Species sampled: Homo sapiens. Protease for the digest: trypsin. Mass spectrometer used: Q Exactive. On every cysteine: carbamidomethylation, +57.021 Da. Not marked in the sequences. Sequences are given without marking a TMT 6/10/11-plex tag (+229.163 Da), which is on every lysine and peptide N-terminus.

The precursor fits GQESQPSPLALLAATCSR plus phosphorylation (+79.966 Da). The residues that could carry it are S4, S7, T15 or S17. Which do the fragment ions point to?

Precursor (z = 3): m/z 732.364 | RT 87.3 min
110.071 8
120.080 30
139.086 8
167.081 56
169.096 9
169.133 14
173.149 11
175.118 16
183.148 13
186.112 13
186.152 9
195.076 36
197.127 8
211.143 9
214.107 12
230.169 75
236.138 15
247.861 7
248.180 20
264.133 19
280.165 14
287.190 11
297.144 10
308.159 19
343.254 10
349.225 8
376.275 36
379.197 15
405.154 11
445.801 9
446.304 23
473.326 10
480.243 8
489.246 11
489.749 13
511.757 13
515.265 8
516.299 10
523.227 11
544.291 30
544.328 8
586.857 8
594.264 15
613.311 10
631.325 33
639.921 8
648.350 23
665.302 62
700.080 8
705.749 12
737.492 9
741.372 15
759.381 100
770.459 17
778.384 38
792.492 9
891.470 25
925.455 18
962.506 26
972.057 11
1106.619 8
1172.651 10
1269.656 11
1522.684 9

The site that agrees with b4 at 631.325 and b5 at 759.381 is S7 and not S4. The observation of y6 at 665.302, y7 at 778.384 and y9 at 962.506 is consistent with S7 and inconsistent with T15. It is S7, and not S17, that fits y6 at 665.302, y7 at 778.384 and y9 at 962.506. S7 is the site: GQESQPS(+79.97)PLALLAATCSR.

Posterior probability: 99%
Ions assigned:
b5	759.381
whole tag	230.169
y6	665.302
y7	778.384
b4	631.325
b3	544.291
y9	962.506
y8	891.470
b7-H3PO4	925.455
y1	175.118
b5-H2O	741.372
y5	594.264
b1	287.190
y4	523.227
y3-NH3	405.154
y11	1172.651
b4-H2O	613.311
a3	516.299